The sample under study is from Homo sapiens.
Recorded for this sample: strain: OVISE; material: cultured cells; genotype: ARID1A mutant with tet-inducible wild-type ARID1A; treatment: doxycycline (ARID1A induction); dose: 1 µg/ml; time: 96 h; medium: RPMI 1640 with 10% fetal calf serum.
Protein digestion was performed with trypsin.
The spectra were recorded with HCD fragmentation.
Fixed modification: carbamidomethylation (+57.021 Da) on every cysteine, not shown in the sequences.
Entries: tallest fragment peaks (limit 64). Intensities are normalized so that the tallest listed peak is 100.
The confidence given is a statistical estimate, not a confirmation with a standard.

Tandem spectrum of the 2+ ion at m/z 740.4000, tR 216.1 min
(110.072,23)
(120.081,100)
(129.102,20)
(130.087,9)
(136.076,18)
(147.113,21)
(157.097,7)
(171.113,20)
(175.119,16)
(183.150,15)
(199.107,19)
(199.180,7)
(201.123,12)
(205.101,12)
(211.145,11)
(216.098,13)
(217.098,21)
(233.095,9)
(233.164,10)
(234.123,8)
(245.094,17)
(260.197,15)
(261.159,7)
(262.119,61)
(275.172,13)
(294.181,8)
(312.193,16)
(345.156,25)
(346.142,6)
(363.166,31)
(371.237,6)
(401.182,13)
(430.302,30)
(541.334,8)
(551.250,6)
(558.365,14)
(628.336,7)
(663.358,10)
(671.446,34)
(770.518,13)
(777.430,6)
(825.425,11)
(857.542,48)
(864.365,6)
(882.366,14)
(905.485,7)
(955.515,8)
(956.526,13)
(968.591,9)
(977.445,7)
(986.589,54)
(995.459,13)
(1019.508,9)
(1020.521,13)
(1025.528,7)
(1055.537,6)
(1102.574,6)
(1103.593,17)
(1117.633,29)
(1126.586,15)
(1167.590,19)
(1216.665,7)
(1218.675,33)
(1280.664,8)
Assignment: FNTMESVLQGLLK (confidence 0.99)
Mass error: +3.5 ppm
Cleavages seen: 10 of 12
Source protein: Mucin-16 (MUC16, Q8WXI7)
Protein positions: 12255-12267
Measured neutral mass: 1478.785 Da
Order taken from the database: F1-N2, G10-L11
Matched peaks:
120.08	imm. F
262.12	b2
986.59	y9
857.54	y8
671.45	y6
1218.68	y11
363.17	b3
430.30	y4
1117.63	y10
345.16	b3-18
147.11	y1
129.10	y1-18
171.11	internal-GL
245.09	b2-17
260.20	y2
558.37	y5
216.10	internal-NT
770.52	y7
205.10	internal-TM-28
233.10	internal-TM
130.09	y1-17
541.33	y5-17
234.12	a2
346.14	b3-17